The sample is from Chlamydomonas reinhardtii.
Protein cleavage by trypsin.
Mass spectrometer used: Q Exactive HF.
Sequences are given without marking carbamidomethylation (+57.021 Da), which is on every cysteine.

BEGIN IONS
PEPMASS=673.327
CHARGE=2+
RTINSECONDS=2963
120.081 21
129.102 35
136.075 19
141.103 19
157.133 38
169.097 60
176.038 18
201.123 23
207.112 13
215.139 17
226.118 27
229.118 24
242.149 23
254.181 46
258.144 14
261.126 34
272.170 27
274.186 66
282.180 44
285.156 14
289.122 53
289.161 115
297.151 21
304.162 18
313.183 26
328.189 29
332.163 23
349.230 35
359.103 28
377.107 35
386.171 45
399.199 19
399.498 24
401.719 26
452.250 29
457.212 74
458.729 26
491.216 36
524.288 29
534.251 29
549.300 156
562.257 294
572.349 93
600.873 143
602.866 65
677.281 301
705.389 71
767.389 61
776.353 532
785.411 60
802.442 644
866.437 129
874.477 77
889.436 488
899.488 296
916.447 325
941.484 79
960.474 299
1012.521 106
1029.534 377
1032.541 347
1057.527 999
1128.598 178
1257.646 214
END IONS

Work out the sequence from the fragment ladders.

The 2+ precursor at m/z 673.327 corresponds to a neutral mass of 1344.639 Da.

The y-ion series, read from the C-terminus, with a start of 19.018 (water plus a proton):
y2 289.161: +270.143 = a gap consistent with N + R
y4 491.216: +202.055 = a gap consistent with D + S
y5 562.257: +71.041 = A
y6 677.281: +115.024 = D
y7 776.353: +99.072 = V
y8 889.436: +113.083 = L/I
y9 960.474: +71.038 = A
y10 1057.527: +97.053 = P
Going from the last y ion to the whole peptide (MH+): 288.12 = a gap consistent with C(+57.02) + K

b ions in order from the N-terminus, measured from a proton (1.007):
b1 176.038: +175.031 = M(+15.99) with the terminal +27.99
b2 289.122: +113.084 = L/I
b3 386.171: +97.049 = P
b4 457.212: +71.041 = A

What the steps support is [Formyl]-M[Oxidation]LPALVDA<202.055><270.143>; they leave the rest open. L stands for leucine or isoleucine, which have the same mass.

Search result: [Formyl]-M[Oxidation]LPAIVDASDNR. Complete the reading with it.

202.055 = SD (calculated 202.059)
270.143 = NR (calculated 270.144)
Its calculated mass is 1344.634 Da, and the precursor gives 1344.639.

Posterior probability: 90%
Fragment annotation:
* 141.103 = internal PA-28
* 169.097 = internal PA
* 176.038 = b_1
* 261.126 = a_2
* 282.180 = internal LPA
* 289.122 = b_2
* 289.161 = y_2
* 386.171 = b_3
* 457.212 = b_4
* 491.216 = y_4
* 562.257 = y_5
* 677.281 = y_6
* 776.353 = y_7
* 889.436 = y_8
* 960.474 = y_9
* 1057.527 = y_10